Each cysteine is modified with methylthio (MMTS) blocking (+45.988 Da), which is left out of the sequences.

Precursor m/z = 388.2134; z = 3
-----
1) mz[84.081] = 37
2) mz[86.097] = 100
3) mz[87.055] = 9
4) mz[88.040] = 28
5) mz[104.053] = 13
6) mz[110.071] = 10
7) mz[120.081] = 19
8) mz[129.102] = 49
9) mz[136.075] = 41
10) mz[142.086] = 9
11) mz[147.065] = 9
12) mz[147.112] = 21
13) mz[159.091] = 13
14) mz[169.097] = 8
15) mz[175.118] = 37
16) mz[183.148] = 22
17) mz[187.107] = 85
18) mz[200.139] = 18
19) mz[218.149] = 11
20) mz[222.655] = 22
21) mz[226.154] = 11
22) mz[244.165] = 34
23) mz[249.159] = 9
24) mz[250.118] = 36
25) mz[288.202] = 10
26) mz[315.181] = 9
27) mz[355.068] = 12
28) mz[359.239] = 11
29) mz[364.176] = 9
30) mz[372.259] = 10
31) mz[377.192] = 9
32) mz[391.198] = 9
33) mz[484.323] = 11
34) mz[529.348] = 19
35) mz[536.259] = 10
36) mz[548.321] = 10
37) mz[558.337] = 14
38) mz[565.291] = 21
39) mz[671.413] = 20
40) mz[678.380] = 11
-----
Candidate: DVNYLWKPK, probability 0.99
Calculated monoisotopic mass: 1161.6182 Da
Cleavages seen: 4 of 8
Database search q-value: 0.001
Protein: Polynucleotide 5'-hydroxyl-kinase GRC3 (GRC3, Q07845)
Species: Saccharomyces cerevisiae
Measured neutral mass: 1161.618 Da
Order not shown by the fragments: D1-L5
Fragment assignments: K-NH3 immonium = 84.081 | L/I immonium = 86.097 | N immonium = 87.055 | a1 = 88.040 | y1-H2O = 129.102 | Y immonium = 136.075 | y1 = 147.112 | W immonium = 159.091 | a2 = 187.107 | y2-H2O = 226.154 | y2 = 244.165 | internal WK = 315.181 | y3 = 372.259 | internal NYL = 391.198 | y4 = 558.337

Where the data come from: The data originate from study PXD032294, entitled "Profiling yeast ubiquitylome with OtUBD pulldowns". The sample was obtained from Saccharomyces cerevisiae. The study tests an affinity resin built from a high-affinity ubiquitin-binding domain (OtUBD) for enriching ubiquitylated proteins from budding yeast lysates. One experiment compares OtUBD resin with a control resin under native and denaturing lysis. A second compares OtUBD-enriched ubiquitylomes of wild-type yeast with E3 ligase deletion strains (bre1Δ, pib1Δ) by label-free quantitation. Experimental condition: material: whole cell lysate, affinity pulldown eluate; medium: YPD; time: mid-exponential phase. The protein sample was treated with trypsin for digestion. MS used: Q Exactive.